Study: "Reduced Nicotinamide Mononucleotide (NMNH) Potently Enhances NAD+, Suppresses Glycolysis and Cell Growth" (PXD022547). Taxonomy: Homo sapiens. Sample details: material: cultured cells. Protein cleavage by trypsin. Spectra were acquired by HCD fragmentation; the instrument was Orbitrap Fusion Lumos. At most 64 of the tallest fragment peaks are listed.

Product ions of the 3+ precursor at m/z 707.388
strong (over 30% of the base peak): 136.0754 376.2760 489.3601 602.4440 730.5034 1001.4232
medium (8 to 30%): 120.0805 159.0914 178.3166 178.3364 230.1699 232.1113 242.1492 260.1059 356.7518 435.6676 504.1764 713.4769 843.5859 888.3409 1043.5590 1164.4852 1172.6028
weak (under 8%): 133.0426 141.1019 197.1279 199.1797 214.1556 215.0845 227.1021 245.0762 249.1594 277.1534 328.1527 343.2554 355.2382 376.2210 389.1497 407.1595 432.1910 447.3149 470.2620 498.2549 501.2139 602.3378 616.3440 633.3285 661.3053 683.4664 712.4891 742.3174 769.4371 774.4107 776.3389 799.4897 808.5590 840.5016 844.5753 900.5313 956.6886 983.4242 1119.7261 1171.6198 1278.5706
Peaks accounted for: 133.0426 a1, 136.0754 imm Y, 214.1556 LQ-CO internal, 227.1021 PE internal, 230.1699 intact tag, 232.1113 a2, 242.1492 LQ internal, 245.0762 ED internal, 249.1594 LY-CO internal, 260.1059 b2, 277.1534 LY internal, 328.1527 PET internal, 376.2760 y1, 389.1497 b3, 489.3601 y2, 498.2549 PETGL internal, 504.1764 b4, 602.4440 y3, 712.4891 y4-H2O, 713.4769 y4-NH3, 730.5034 y4, 843.5859 y5, 888.3409 b8, 1001.4232 b9, 1119.7261 y7, 1164.4852 b10
Rank 1: C[Carbamidomethyl]VEDPETGLYLLQIIK[TMT6plex] (prob. 0.99)
Formula: C93[13C]4H159N20[15N]O29S | Theoretical neutral mass: 2119.1438 Da | Intensity explained: 71% | Bond coverage: 11 of 15 | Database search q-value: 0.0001 | Neutral mass: 2119.142 Da | Order taken from the database: C1-V2, P5-G8